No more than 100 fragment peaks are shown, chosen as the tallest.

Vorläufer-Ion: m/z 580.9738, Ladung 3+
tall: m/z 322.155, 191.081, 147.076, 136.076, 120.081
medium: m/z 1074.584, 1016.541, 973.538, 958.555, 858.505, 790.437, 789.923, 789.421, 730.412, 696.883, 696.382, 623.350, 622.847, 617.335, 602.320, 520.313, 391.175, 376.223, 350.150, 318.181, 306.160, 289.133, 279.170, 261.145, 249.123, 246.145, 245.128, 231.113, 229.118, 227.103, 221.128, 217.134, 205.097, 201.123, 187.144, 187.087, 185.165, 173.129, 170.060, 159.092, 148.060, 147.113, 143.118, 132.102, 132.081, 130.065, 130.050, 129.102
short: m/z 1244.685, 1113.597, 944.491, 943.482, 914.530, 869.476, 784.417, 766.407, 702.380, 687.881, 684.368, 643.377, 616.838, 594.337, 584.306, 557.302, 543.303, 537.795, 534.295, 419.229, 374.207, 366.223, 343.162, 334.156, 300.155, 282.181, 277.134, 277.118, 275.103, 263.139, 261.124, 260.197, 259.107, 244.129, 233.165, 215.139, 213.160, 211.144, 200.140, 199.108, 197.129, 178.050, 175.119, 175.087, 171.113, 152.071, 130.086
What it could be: {"YWFGLTDKKPEPFI": 0.99}
Modified residues: none
Elemental formula: C87H121N17O21
Theoretical neutral mass: 1739.8923 Da
Error: +4.2 ppm
Protein: UDP-N-acetylglucosamine 2-epimerase (non-hydrolyzing) (wecB, L7VRU8)
Residues: 370-383
Species: Thermoclostridium stercorarium
Neutral mass: 1739.900 Da
Explained peaks:
136.08  Imm-Y
322.16  a2
120.08  Imm-F
159.09  Imm-W
696.88  y12^2 13C
696.38  y12^2
376.22  y3
350.15  b2
623.35  y11^2 13C
622.85  y11^2
279.17  y2
1074.58  y9
132.10  y1
602.32  y5
789.92  y13^2 13C
973.54  y8
730.41  y6
858.51  y7
789.42  y13^2
318.18  int. FGL
391.18  int. WFG
537.80  y9^2
594.34  y10^2
1244.69  y11
419.23  int. FGLT
584.31  y5-18

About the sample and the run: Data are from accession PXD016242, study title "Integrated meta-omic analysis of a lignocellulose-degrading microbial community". Sample details: organism: SEM1b microbial consortium (Ruminiclostridium thermocellum, Coprothermobacter proteolyticus, Methanothermobacter thermautotrophicus and others); material: cells from culture; medium: spruce cellulose medium; time: 38 h. Digest: trypsin. Acquired on Q Exactive with HCD.